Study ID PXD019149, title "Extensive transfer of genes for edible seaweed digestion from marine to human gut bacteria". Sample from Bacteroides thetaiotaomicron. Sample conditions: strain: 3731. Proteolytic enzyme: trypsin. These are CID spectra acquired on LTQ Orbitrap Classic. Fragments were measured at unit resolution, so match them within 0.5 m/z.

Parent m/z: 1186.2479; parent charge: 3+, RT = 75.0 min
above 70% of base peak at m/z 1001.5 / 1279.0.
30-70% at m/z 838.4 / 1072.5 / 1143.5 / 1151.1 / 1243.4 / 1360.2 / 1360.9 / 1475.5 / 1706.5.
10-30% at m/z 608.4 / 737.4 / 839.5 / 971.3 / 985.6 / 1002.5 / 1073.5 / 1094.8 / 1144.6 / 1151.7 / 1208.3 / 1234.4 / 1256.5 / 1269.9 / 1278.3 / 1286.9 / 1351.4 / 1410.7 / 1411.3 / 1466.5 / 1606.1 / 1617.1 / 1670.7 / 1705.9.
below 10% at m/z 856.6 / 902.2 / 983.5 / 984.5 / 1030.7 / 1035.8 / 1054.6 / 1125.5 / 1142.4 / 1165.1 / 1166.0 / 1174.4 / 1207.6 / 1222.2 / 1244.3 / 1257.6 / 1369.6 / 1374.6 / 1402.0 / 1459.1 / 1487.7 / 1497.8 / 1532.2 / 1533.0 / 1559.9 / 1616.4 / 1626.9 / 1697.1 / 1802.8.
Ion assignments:
m/z 608.4: y5
m/z 737.4: y6 +E
m/z 838.4: y7 +T
m/z 1001.5: y8 +Y
m/z 1072.5: y9 +A
m/z 1143.5: y10 +A
m/z 1256.5: y11 +L
m/z 1369.6: y12 +I
m/z 1497.8: y13 +Q
m/z 1626.9: y14 +E
m/z 971.3: y18++
m/z 1035.8: y19++ +E
m/z 1286.9: y23++
m/z 1559.9: y28++
m/z 1616.4: y29++ +I
m/z 856.6: b8
m/z 985.6: b9 +E
m/z 1487.7: b13
m/z 1802.8: b16 +EGE
m/z 902.2: b16++
m/z 1030.7: b19++ +GAE
m/z 1094.8: b20++ +Q
m/z 1151.1: b21++ +I
m/z 1207.6: b22++ +L
m/z 1243.4: b23++ +A
m/z 1279.0: b24++ +A
m/z 1360.2: b25++ +Y
m/z 1410.7: b26++ +T
m/z 1475.5: b27++ +E
m/z 1532.2: b28++ +N
m/z 1606.1: b29++ +M[Oxidation]
m/z 1670.7: b30++ +E
m/z 1705.9: b31++ +A
m/z 983.5: y8-H2O
m/z 1054.6: y9-H2O
m/z 1125.5: y10-H2O
m/z 1234.4: b23-H2O++
m/z 1269.9: b24-H2O++
m/z 1402.0: b26-H2O++
m/z 1697.1: b31-H2O++
m/z 1351.4: y24++ or b25-H2O++
m/z 1002.5: y8 iso1
m/z 1073.5: y9 iso1
m/z 1144.6: y10 iso1
m/z 1257.6: y11 iso1
Putative peptide: ILVISDSKEPEYLEGEGAEQILAAYTENM[Oxidation]EAK 0.99
PTMs: oxidation on M29
Formula: C155H246N36O57S
Calculated mass: 3555.7178 Da
Precursor mass error: +1.1 ppm
Bond coverage: 21 of 31
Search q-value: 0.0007
Order not fixed by the main ion series: I1-V3, S5-K8, P10-L13, G15-E16, G17-A18